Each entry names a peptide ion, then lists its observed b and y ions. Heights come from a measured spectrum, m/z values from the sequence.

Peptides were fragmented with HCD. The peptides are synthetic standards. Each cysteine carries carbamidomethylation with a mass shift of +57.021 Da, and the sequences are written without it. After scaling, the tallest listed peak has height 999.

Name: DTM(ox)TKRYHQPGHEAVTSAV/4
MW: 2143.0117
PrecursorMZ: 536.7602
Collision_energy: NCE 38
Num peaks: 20
118.086 780 y1
189.123 153 y2
217.082 75 b2
364.117 20 b3
375.184 18 b6(2+)
393.185 22 b9(3+)
490.230 336 b12(3+)
525.245 80 b8(2+)
533.244 999 b13(3+)
556.923 890 b14(3+)
589.275 164 b9(2+)
589.946 62 b15(3+)
666.312 153 b11(2+)
734.841 384 b12(2+)
799.362 139 b13(2+)
834.881 260 b14(2+)
870.432 27 y9
884.415 44 b15(2+)
1049.483 29 b8
1177.542 49 b9

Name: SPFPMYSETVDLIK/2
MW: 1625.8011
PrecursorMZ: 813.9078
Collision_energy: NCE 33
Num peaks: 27
147.113 262 y1
185.092 999 b2
260.197 147 y2
332.160 413 b3
373.281 137 y3
429.213 90 b4
488.308 158 y4
560.254 45 b5
587.376 75 y5
599.805 8 y10(2+)
648.331 409 y11(2+)
688.424 128 y6
721.865 145 y12(2+)
723.317 36 b6
770.392 8 y13(2+)
810.349 14 b7
817.467 82 y7
904.499 311 y8
939.392 22 b8
1040.439 16 b9
1067.562 406 y9
1139.508 7 b10
1198.602 219 y10
1254.535 62 b11
1295.655 649 y11
1367.619 10 b12
1442.724 93 y12

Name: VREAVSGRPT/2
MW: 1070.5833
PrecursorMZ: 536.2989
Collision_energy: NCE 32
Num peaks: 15
217.118 389 y2
256.177 112 b2
385.219 54 b3
428.243 999 b8(2+)
430.241 56 y4
456.257 24 b4
476.770 114 b9(2+)
486.765 84 y9(2+)
517.273 178 y5
555.325 108 b5
616.341 106 y6
642.357 88 b6
687.378 197 y7
699.378 85 b7
816.421 447 y8

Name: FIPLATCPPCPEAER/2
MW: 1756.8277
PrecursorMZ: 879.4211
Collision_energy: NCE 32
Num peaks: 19
175.119 39 y1
261.160 53 b2
304.162 15 y2
358.213 25 b3
375.199 29 y3
429.692 15 y7(2+)
478.219 156 y8(2+)
542.334 13 b5
558.234 24 y9(2+)
601.294 73 y5
749.345 122 y13(2+)
761.325 12 y6
858.377 140 y7
955.430 999 y8
1115.461 267 y9
1216.509 325 y10
1287.546 260 y11
1400.630 58 y12
1497.682 176 y13

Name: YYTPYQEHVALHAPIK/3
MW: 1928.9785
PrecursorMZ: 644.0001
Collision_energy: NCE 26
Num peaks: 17
147.113 14 y1
327.134 301 b2
357.250 87 y3
428.182 128 b3
428.287 45 y4
493.301 10 y9(2+)
565.346 35 y5
621.851 28 y11(2+)
678.430 28 y6
703.383 109 y12(2+)
749.467 74 y7
751.909 937 y13(2+)
802.433 999 y14(2+)
848.535 26 y8
883.965 120 y15(2+)
985.594 29 y9
1114.637 26 y10

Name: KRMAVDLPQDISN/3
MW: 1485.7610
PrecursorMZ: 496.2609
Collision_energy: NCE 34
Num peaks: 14
133.061 763 y1
220.093 181 y2
285.203 30 b2
351.192 85 b6(2+)
407.734 324 b7(2+)
456.260 133 b8(2+)
487.281 58 b4
520.289 220 b9(2+)
577.803 999 b10(2+)
586.349 101 b5
634.345 46 b11(2+)
701.376 525 b6
814.460 562 b7
1154.599 79 b10

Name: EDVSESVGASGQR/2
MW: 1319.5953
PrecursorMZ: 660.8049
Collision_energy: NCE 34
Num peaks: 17
175.119 179 y1
245.077 603 b2
303.178 13 y2
344.145 138 b3
360.199 75 y3
431.177 71 b4
447.231 195 y4
518.268 118 y5
560.220 12 b5
575.290 999 y6
647.252 20 b6
674.358 333 y7
761.390 686 y8
890.433 274 y9
977.465 621 y10
1076.533 71 y11
1191.560 11 y12

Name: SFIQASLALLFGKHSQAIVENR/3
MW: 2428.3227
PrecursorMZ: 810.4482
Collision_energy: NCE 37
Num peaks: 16
175.119 466 y1
235.108 999 b2
289.162 326 y2
348.192 226 b3
418.204 143 y3
517.273 246 y4
701.394 270 y6
749.910 188 y13(2+)
806.452 212 y14(2+)
841.970 171 y15(2+)
916.485 493 y8
942.029 182 y17(2+)
977.547 337 y18(2+)
1053.544 714 y9
1238.660 457 y11
1385.728 373 y12

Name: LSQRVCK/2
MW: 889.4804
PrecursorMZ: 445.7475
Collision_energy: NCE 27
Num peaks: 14
147.113 351 y1
201.123 244 b2
292.679 56 b5(2+)
307.143 224 y2
345.689 187 y5(2+)
372.695 84 b6(2+)
389.205 999 y6(2+)
406.212 41 y3
485.283 154 b4
562.313 96 y4
584.352 248 b5
690.372 435 y5
744.382 353 b6
777.404 903 y6